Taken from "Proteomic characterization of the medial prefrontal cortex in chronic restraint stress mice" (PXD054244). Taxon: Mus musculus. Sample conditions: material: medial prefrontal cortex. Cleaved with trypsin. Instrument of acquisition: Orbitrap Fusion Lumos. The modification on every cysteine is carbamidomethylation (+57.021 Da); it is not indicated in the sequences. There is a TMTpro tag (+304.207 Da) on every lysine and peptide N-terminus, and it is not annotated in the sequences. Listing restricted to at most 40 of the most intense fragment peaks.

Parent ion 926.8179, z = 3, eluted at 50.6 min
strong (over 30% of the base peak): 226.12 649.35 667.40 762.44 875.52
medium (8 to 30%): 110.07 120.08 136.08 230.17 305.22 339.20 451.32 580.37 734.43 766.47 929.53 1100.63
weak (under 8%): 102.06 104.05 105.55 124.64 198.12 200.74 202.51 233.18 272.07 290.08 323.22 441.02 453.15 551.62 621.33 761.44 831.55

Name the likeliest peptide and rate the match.
QSEIIPQLMSECEYVSEK 99%

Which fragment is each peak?
y1 (451.32), y2 (580.37), y3 (667.40), y4 (766.47), y5 (929.53), b3 (649.35), b4 (762.44), b5 (875.52), b7 (1100.63), PQ-CO internal (198.12), PQ internal (226.12), EC-H2O internal (272.07), EC internal (290.08), IPQ internal (339.20), CEY internal (453.15), imm(E) (102.06), imm(M) (104.05), imm(Y) (136.08), whole tag (305.22)

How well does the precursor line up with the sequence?
m/z (calc) = 926.8110; error = +7.4 ppm.